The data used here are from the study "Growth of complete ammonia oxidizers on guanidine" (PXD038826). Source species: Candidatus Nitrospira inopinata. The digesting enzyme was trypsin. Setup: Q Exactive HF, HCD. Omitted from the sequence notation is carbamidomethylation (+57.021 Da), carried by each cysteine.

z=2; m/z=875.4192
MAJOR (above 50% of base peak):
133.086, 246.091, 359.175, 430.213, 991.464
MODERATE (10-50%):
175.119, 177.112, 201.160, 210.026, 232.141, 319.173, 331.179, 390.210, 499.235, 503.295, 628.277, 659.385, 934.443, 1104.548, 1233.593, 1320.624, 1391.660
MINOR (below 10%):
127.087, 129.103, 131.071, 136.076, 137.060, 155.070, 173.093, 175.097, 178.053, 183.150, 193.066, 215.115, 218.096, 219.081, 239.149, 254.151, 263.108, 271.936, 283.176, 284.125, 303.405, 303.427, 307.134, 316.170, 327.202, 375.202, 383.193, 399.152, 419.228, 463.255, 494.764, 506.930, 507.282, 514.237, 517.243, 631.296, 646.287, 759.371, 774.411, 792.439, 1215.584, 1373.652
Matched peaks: 175.119 -> y_1, 215.115 -> y_2-17, 218.096 -> a_2, 232.141 -> y_2, 246.091 -> b_2, 316.170 -> internal MLA, 319.173 -> y_3, 331.179 -> a_3, 359.175 -> b_3, 390.210 -> y_4, 430.213 -> b_4, 499.235 -> b_5-18, 503.295 -> y_5, 517.243 -> b_5, 628.277 -> b_6-18, 646.287 -> b_6, 659.385 -> y_7, 759.371 -> b_7, 774.411 -> y_8, 934.443 -> y_9, 991.464 -> y_10, 1104.548 -> y_11, 1215.584 -> y_12-18, 1233.593 -> y_12, 1320.624 -> y_13, 1373.652 -> y_14-18, 1391.660 -> y_14
ID: [Carbamyl]-AMLASEIGCDGVIASGR
Est. probability: 0.85
Could also be: none
PTMs: carbamylation on the N-terminus
Molecular formula: C70H120N22O26S2
Error: +3.0 ppm
Bonds covered: 14 of 16
From protein: Orotidine 5'-phosphate decarboxylase (pyrF, A0A0S4KT81)
Taxon: Candidatus Nitrospira
Measured neutral mass: 1748.824 Da
Residues the ladder does not order: A1-M2, G11-V12